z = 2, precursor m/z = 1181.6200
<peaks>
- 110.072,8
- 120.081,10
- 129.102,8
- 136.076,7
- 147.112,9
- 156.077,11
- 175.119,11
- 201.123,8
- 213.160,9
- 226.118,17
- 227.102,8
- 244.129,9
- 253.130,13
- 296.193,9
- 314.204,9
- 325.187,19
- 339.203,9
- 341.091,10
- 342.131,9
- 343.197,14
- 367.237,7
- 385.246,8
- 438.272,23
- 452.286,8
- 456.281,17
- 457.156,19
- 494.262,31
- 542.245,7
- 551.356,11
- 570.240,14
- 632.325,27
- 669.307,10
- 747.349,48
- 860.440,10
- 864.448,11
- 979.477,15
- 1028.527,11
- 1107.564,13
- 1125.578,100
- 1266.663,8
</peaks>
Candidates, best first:
1. AATVLLPEDDIVPPALN[Deamidated]AALDDK (confidence 0.90)
Monoisotopic mass: 2361.2315 Da
Mass error: -2.6 ppm
Bonds covered: 9 of 22
Neutral mass: 2361.225 Da
Order not fixed by the main ion series: A1-T3, L6-V12, P14-A15, A18-D22
What each peak is:
mz,ion
1125.58,y11
747.35,y7
494.26,internal-PPALN[Deamidated]
632.33,y6
438.27,b5-H2O
325.19,b4-H2O
457.16,internal-PEDD
456.28,b5
226.12,b3-H2O
570.24,internal-PEDDI
343.20,b4
1107.56,y11-H2O
1028.53,y10
551.36,b6-H2O
669.31,internal-PEDDIV
860.44,y8
244.13,b3
147.11,y1
342.13,internal-PED
213.16,internal-VL
201.12,internal-TV
129.10,y1-H2O
227.10,internal-PE
385.25,internal-ATVL

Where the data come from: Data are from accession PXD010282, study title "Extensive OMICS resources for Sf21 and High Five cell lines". Species in the dataset: Spodoptera frugiperda and Trichoplusia ni. Conditions of this sample: strain: Sf21; material: cells; extract: tryptic peptides, high pH reversed-phase prefractionated; method: MaxQuant Andromeda peak list, HCD FTMS. The digestion used trypsin. Charge deconvolution was applied to those fragments whose charge was readable.